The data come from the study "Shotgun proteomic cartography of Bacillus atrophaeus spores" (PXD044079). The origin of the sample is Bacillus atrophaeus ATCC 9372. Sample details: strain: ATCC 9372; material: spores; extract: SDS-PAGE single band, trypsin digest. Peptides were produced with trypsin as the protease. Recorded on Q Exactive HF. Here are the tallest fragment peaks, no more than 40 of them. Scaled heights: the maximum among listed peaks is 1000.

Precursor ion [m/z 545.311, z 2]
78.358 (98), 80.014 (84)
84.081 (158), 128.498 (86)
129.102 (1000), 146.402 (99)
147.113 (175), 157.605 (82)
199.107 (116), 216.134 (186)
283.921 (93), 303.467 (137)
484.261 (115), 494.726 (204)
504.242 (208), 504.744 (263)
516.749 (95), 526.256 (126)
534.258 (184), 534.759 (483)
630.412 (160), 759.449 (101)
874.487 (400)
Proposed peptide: SKDELEKIK, very strong
Mods: none | Calculated monoisotopic mass: 1088.6077 Da | Bond coverage: 4 of 8 | Taxon: Bacillus atrophaeus | Order not shown by the fragments: S1-K2, L5-I8
Assignments: y(1) +K 147.113 | y(5) 630.412 | y(6) +E 759.449 | y(7) +D 874.487 | b(2) +SK 216.134 | y(1)-H2O 129.102 | b(2)-NH3 199.107 | Imm-K-NH3 84.081